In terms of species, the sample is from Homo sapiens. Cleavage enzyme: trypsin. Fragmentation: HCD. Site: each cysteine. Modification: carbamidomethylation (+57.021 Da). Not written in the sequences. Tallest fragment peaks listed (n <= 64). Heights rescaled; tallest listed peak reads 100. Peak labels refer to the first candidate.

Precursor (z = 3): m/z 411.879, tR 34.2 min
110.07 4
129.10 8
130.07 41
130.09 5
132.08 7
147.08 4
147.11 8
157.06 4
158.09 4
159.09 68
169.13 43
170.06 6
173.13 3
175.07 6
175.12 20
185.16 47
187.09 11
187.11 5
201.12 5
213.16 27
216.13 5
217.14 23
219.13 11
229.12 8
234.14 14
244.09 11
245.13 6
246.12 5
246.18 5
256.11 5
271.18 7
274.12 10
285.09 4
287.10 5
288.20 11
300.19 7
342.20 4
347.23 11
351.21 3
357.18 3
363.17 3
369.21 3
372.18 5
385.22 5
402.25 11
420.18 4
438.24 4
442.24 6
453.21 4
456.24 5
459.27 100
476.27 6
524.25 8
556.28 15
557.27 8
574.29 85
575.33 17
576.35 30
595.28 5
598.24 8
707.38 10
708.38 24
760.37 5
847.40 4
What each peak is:
m/z 175.12: y1 +R
m/z 288.20: y2 +L
m/z 402.25: y3 +N
m/z 459.27: y4 +G
m/z 574.29: y5 +D
m/z 760.37: y6 +W
m/z 847.40: y7 +S
m/z 213.16: b2 +IV
m/z 300.19: b3 +S
m/z 158.09: y1-NH3
m/z 271.18: y2-NH3
m/z 385.22: y3-NH3
m/z 442.24: y4-NH3
m/z 556.28: y5-H2O
m/z 372.18: y6-NH3++
m/z 369.21: b4-H2O
m/z 456.24: b5-H2O
m/z 185.16: a2
m/z 147.08: int. SS-CO
m/z 157.06: int. SS-H2O
m/z 175.07: int. SS
m/z 187.11: int. VS
m/z 256.11: int. SW-H2O
m/z 274.12: int. SW
m/z 287.10: int. DGN
m/z 159.09: immonium W
Proposed sequence: IVSSSWDGNLR (confidence 99%)
Formula: C53H84N16O18; Matched intensity: 55%; Backbone bonds with an ion: 9 of 10; Taxon: Homo sapiens; Observed mass: 1232.615 Da; Order taken from the database: I1-V2